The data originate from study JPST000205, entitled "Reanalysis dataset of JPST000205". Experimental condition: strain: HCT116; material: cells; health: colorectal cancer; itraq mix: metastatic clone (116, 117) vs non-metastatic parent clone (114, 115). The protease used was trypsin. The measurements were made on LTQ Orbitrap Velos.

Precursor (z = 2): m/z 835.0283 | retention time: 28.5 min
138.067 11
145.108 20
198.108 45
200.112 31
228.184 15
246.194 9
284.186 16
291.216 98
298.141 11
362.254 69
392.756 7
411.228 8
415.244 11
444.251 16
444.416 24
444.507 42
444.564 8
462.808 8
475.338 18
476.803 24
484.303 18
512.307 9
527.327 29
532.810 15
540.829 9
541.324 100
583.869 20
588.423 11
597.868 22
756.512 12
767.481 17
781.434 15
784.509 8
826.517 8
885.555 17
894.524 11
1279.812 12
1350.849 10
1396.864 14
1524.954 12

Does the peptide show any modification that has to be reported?
Yes. Present: an iTRAQ 4-plex tag on the N-terminus, an iTRAQ 4-plex tag on K4 and an iTRAQ 4-plex tag on K11.

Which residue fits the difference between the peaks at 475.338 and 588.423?
Measured gap 113.085 versus residue mass 113.084: a match to leucine or isoleucine (L/I).

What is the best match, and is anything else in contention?
[+144.1021]-RPNK[+144.1021]PAELIAK[+144.1021] (confident)

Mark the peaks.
{"intact tag": 145.108, "y1": 291.216, "int. PAE": 298.141, "y2": 362.254, "int. PAEL": 411.228, "y3": 475.338, "b6 2+": 476.803, "int. PNK[+144.1021]": 484.303, "b3": 512.307, "b7-NH3 2+": 532.810, "b7 2+": 541.324, "y4": 588.423, "b8 2+": 597.868, "a4": 756.512, "b4-NH3": 767.481, "int. PNK[+144.1021]PAE": 781.434, "b4": 784.509, "precursor-NH3 2+": 826.517, "y7": 885.555, "y10-H2O": 1350.849}